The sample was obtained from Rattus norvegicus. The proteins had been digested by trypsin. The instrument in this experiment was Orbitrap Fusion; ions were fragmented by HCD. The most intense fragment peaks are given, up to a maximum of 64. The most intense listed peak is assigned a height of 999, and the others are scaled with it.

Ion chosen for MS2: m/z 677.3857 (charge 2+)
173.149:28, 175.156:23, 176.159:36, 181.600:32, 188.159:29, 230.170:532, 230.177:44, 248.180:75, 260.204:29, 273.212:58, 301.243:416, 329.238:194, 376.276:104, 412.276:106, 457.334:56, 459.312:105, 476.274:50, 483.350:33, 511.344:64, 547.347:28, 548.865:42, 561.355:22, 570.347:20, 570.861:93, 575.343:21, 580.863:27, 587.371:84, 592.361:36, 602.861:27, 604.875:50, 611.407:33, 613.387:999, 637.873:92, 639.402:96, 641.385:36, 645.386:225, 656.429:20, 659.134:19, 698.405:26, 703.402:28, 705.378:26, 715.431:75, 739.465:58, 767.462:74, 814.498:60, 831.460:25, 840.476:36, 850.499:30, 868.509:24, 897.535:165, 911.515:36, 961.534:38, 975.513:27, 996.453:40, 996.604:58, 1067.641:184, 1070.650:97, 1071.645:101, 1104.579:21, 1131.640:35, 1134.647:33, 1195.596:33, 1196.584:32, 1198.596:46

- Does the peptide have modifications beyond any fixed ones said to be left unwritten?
  Reportable modification: yes; a TMT 6/10/11-plex tag on the N-terminus, oxidation on M2, oxidation on M6 and a TMT 6/10/11-plex tag on K7.

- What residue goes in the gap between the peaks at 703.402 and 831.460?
  gap=128.058; residue=glutamine (Q); residue mass=128.059

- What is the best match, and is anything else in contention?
  * (tmt)-VM(ox)VQQM(ox)K(tmt): confident

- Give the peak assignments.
  230.17 -> tag ion, 301.24 -> a1, 645.39 -> p-CH4SO^2, 329.24 -> b1, 412.28 -> b2-CH4SO, 459.31 -> y2-CH4SO, 376.28 -> y1, 639.40 -> b4-CH4SO, 587.37 -> y3-CH4SO, 715.43 -> y4-CH4SO, 767.46 -> b5-CH4SO, 511.34 -> b3-CH4SO, 814.50 -> y5-CH4SO, 476.27 -> b2, 961.53 -> y6-CH4SO, 547.35 -> a3, 703.40 -> b4, 831.46 -> b5, 575.34 -> b3

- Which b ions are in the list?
  b1, b2, b3, b4 and b5.

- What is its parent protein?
  Inactive phospholipase C-like protein 1 (Plcl1, Q62688), residues 503 to 509.

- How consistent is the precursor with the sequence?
  m/z (calc) = 677.3854; error = +0.5 ppm.